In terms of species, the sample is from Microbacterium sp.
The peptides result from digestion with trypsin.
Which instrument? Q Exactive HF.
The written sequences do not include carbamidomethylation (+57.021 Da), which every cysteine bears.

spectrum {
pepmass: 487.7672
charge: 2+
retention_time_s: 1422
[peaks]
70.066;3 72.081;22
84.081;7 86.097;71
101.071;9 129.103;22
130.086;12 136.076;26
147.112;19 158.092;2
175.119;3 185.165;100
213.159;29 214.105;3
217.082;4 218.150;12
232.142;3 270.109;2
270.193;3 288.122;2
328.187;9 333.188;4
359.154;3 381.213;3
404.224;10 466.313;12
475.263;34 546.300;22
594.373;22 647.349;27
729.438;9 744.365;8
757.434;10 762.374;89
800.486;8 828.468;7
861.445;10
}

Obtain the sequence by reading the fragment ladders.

Given a precursor m/z of 487.7672 and a charge of 2+, the neutral mass equals 973.520 Da.

y-ion series, C-terminus onward, starting at 19.018 (water plus a proton):
y1 175.119: +156.101 = R
y2 232.142: +57.023 = G
y3 333.188: +101.046 = T
y4 404.224: +71.036 = A
y5 475.263: +71.039 = A
y6 546.300: +71.037 = A
y7 647.349: +101.049 = T
y8 762.374: +115.025 = D
y9 861.445: +99.071 = V
Subtracting the last y ion from MH+: 113.08 = L/I

b series | from N-terminus | start H+ (1.007):
b2 213.159: +212.152 = a gap consistent with L/I + V
b3 328.187: +115.028 = D

Peptide match LVDTAAATGR; calc. mass 973.519 Da. The steps do not tell L from I, so the letters chosen there are not shown by the ladders.

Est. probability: 0.99
Marked peaks: 185.165 (a2), 762.374 (y8), 86.097 (immonium L/I), 475.263 (y5), 213.159 (b2), 647.349 (y7), 546.300 (y6), 72.081 (immonium V), 404.224 (y4), 861.445 (y9), 328.187 (b3), 744.365 (y8-H2O), 333.188 (y3), 217.082 (int DT), 175.119 (y1), 232.142 (y2), 359.154 (int DTAA), 158.092 (y1-NH3)
Likely also present: RIPVQYAK, charge 2, m/z 487.79; its peaks: 147.112 (y1), 218.150 (y2), 270.193 (b2), 381.213 (y3), 466.313 (b4), 594.373 (b5), 757.434 (b6), 828.468 (b7)